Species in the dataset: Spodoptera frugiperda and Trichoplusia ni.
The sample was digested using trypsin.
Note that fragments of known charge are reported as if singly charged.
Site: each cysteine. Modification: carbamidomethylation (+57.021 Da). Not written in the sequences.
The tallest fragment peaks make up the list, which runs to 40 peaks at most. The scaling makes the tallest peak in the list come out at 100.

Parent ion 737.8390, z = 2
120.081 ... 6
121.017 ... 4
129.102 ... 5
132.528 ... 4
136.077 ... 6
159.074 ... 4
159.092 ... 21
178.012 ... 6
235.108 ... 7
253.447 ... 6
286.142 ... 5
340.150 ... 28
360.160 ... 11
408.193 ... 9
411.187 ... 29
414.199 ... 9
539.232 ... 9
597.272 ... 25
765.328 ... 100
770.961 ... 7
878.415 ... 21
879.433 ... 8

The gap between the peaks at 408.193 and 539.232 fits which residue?
Gap of 131.039 observed, consistent with residue mass 131.040 for methionine (M).

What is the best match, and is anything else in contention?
{"(-17.03)-QEVAWIPEMCTK": "99%"}

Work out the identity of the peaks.
765.328 is y6 | 411.187 is b4 | 340.150 is b3 | 597.272 is b5 | 878.415 is y7 | 159.092 is Imm-W | 408.193 is y3 | 539.232 is y4 | 129.102 is y1-H2O

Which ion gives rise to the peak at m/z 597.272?
Identity of m/z 597.272: b5 - the first 5 residues (QEVAW), charge 1+.

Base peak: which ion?
The peak at m/z 765.328 comes from y6, that is, the last 6 residues (PEMCTK), charge 1+.

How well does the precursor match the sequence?
We calculate m/z 737.8389, so the error is +0.2 ppm.

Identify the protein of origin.
protein O-GlcNAcase (LOC113507217, A0A7E5WZK6, Trichoplusia ni), residues 914 to 925.